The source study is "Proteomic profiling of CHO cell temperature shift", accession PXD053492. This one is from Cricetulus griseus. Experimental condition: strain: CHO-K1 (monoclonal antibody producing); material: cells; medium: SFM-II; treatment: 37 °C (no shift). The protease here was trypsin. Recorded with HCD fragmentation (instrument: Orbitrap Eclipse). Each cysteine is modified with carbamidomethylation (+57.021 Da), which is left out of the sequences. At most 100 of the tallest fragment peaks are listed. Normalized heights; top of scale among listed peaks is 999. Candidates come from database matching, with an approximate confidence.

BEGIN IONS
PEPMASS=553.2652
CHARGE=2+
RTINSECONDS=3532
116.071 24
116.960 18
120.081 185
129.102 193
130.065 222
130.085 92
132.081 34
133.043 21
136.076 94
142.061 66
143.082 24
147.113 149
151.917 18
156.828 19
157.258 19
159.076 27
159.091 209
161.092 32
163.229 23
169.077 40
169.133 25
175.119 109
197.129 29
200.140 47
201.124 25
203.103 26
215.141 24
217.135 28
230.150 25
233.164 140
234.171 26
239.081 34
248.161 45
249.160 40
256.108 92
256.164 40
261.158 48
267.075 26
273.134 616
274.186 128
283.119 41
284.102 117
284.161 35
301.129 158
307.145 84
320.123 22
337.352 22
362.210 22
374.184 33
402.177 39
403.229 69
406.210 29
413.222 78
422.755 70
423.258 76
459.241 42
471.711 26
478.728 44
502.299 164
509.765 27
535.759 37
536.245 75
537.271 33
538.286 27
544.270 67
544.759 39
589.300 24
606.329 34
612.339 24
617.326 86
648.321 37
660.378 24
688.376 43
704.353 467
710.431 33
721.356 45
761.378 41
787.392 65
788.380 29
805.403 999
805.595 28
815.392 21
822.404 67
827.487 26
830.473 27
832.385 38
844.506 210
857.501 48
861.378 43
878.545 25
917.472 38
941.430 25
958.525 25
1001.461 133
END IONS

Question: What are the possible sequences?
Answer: NWTSDVEVR
Probability correct: 99%

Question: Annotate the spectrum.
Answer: 805.403 y(7); 273.134 a(2); 704.353 y(6); 159.091 Imm-W; 502.299 y(4); 301.129 b(2); 274.186 y(2); 284.102 b(2)-NH3; 175.119 y(1); 617.326 y(5); 403.229 y(3); 787.392 y(7)-H2O; 283.119 b(2)-H2O; 402.177 b(3); 374.184 a(3); 788.380 y(7)-NH3

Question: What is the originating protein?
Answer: 182 kDa tankyrase-1-binding protein (Tnks1bp1, A0A9J7JM77), residues 1200 to 1208; the same sequence is also encoded elsewhere (other genes: 1).

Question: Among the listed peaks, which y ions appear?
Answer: y1, y2, y3, y4, y5, y6 and y7.

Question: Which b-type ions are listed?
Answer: b2 and b3.

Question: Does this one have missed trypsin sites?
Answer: Missed cleavages: none.